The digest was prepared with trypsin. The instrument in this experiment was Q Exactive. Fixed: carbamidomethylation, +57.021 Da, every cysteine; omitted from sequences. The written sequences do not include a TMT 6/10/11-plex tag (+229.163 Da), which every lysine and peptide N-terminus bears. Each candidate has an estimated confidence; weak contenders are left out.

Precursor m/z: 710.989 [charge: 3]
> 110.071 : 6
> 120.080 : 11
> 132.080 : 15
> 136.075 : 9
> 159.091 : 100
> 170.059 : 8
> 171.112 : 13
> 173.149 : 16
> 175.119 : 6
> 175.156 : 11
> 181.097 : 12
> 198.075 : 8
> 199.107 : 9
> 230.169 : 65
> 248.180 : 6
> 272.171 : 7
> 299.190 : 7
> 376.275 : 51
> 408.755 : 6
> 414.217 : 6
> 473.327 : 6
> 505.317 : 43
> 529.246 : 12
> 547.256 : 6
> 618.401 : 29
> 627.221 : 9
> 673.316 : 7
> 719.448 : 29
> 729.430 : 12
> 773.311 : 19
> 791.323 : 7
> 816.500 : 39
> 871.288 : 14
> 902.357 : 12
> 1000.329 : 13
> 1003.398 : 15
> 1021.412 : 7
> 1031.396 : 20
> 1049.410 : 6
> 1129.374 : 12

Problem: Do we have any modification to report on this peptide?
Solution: Yes. What should be reported: phosphorylation on S1.

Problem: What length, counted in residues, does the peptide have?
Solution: It contains 13 residues.

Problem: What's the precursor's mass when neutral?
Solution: 2129.945 Da, obtained as 3 × (m/z − 1.00728).

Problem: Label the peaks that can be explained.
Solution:
W immonium	159.091
tag ion	230.169
y1	376.275
y2	505.317
y5	816.500
y3	618.401
y4	719.448
b7-H3PO4	1031.396
b5-H3PO4	773.311
b5	871.288
int(PT-CO)	171.112
b6	1000.329
b7	1129.374
b3-H3PO4	529.246
int(PT-H2O)	181.097
b6-H3PO4	902.357
b3	627.221
int(PT)	199.107
y5²⁺	408.755
b2-H3PO4	414.217

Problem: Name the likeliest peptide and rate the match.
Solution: S(+79.97)DDEDEEWPTLEK - 99%

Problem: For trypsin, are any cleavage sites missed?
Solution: There are none.